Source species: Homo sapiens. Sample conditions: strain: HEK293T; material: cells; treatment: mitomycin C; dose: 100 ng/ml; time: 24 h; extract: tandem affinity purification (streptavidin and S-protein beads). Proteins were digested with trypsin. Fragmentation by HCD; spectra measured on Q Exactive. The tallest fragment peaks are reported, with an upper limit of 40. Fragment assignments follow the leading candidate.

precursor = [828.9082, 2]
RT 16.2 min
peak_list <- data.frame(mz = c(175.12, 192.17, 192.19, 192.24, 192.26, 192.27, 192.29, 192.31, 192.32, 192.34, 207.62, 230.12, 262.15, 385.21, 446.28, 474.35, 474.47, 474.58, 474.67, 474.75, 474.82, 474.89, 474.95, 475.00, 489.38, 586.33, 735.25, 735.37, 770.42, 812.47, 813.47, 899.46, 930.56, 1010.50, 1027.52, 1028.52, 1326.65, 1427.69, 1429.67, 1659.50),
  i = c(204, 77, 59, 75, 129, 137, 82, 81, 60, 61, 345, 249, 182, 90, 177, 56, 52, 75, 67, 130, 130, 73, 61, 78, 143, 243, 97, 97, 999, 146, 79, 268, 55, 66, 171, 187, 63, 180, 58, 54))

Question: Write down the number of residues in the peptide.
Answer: It contains 15 residues.

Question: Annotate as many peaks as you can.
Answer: y1 175.12, y2 262.15, y5 586.33, y7 770.42, y8 899.46, y9 1027.52, y12 1326.65, y13 1427.69, b2 230.12, y9-NH3 1010.50, y9 iso1 1028.52

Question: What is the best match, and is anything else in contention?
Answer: TQTGNQQEPSPNLSR
Est. probability: 0.99

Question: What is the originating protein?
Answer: Structure-specific endonuclease subunit SLX4 (SLX4, Q8IY92), residues 160 to 174.

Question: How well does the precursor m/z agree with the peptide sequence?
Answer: Calculation gives m/z 828.9004, hence an error of +9.4 ppm.

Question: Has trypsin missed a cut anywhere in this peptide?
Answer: No site was missed.